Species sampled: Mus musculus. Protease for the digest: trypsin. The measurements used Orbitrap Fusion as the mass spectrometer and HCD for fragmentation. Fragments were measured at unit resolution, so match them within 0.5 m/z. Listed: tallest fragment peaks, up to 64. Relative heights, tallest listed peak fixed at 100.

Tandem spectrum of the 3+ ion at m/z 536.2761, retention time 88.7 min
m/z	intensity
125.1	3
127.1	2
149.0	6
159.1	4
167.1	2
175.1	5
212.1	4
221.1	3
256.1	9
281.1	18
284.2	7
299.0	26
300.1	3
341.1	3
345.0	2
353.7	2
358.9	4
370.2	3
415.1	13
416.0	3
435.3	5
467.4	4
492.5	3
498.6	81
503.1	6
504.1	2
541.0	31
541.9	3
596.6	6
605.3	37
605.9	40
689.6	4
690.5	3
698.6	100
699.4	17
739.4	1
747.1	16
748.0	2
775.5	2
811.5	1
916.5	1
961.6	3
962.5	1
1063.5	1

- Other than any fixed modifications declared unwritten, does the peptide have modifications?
  None.

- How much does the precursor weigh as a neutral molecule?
  1605.806 Da, i.e. (m/z − 1.00728) × 3.

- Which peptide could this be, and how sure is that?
  GGPWEFNLRDLFR - confident

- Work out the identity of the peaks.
  159.1: imm(W); 175.1: y1; 212.1: b3; 370.2: a4; 435.3: y3; 467.4: y7++; 498.6: y11+++; 541.0: y8++; 605.3: y9++; 698.6: y10++; 747.1: y11++

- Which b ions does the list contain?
  b3.

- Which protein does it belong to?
  Midasin (Mdn1, A2ANY6), residues 1936 to 1948.

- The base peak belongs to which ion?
  The peak at m/z 698.6 belongs to y10++, i.e. the last 10 residues (WEFNLRDLFR), charge 2+.

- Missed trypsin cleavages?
  Total missed: 1 (after R9).